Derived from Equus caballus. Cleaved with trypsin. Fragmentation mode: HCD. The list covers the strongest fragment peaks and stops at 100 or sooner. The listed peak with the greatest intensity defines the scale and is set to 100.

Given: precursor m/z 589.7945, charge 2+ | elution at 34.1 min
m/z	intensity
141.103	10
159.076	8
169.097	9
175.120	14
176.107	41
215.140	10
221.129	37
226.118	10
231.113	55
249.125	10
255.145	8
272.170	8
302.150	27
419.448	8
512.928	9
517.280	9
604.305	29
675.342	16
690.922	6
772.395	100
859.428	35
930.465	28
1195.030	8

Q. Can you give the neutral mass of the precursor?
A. With 1.00728 as the proton mass, (m/z − 1.00728) × 2 = 1177.574 Da.

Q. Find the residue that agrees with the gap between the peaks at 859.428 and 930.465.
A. Gap 71.037: alanine (A), residue mass 71.037.

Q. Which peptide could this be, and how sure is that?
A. FTASPASSSAPR
Confidence: 99%

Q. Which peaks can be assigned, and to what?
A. 772.395 -> y8; 231.113 -> b2-H2O; 221.129 -> a2; 859.428 -> y9; 604.305 -> y6; 930.465 -> y10; 302.150 -> b3-H2O; 675.342 -> y7; 175.120 -> y1; 249.125 -> b2; 141.103 -> internal PA-CO; 169.097 -> internal PA; 159.076 -> internal AS; 272.170 -> y2; 255.145 -> y2-NH3

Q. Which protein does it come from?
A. PDZ and LIM domain 1 (PDLIM1, A0A9L0S3Z5), residues 101 to 112.

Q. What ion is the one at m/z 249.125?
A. The identity of the m/z 249.125 peak is b2: the first 2 residues (FT), charge 1+.

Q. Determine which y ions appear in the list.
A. y1, y2, y6, y7, y8, y9 and y10.

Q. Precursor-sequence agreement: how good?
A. The calculated m/z equals 589.7937; accordingly, the error equals +1.4 ppm.